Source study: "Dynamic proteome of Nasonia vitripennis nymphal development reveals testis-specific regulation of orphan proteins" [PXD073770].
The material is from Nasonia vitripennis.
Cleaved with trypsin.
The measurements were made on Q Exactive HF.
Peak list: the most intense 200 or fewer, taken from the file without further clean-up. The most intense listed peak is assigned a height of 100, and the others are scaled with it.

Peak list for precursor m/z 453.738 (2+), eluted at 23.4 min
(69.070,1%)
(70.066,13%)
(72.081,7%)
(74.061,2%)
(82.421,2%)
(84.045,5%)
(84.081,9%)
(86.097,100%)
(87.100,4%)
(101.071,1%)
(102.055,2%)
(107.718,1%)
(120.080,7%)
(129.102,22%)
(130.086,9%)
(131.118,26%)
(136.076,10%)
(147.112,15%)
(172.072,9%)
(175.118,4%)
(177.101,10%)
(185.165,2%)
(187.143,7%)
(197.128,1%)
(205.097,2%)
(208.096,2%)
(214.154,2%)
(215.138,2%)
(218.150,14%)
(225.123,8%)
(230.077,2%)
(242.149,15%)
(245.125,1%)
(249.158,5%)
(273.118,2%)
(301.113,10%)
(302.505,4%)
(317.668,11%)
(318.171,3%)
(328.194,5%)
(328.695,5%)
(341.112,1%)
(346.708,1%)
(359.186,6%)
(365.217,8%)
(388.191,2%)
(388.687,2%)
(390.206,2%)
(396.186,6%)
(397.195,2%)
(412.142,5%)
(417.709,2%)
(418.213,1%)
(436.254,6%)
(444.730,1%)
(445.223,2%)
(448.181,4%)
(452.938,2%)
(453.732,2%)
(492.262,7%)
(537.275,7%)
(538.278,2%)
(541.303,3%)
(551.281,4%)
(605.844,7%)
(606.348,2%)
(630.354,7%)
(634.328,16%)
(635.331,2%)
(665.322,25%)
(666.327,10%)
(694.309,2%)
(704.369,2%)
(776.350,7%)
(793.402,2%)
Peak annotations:
ion	m/z
y1	147.112
y2	218.150
y3	365.217
y4	436.254
y5	551.281
y6	665.322
y7^2	397.195
b2	242.149
y1-18	129.102
y1-17	130.086
y7-17	776.350
y7-18^2	388.191
b2-17	225.123
a2	214.154
a3	328.194
p-18^2	444.730
p-17^2	445.223
internal-ND	230.077
internal-NDA	301.113
internal-NDAF	448.181
Q-17 immonium	84.045
K-17 immonium	84.081
L/I immonium	86.097
Q immonium	101.071
F immonium	120.080
L/I immonium iso1	87.100
y6 iso1	666.327
Plausible peptides:
1. LQNDAFAK (0.99)
Modified residues: none
Chemical formula: C40H63N11O13
Monoisotopic mass: 905.4607 Da
Protein match: Uncharacterized protein (100679541, A0A7M7GDR0)
Position in protein: 80-87
Protein's organism: Nasonia vitripennis
Measured neutral mass: 905.461 Da
Stretches of unproven order: none
Looks chimeric with: GNTPFNTR (2+, m/z 453.72): b2 172.072, y1 175.118, b3 273.118, y3 390.206, y4 537.275, y5 634.328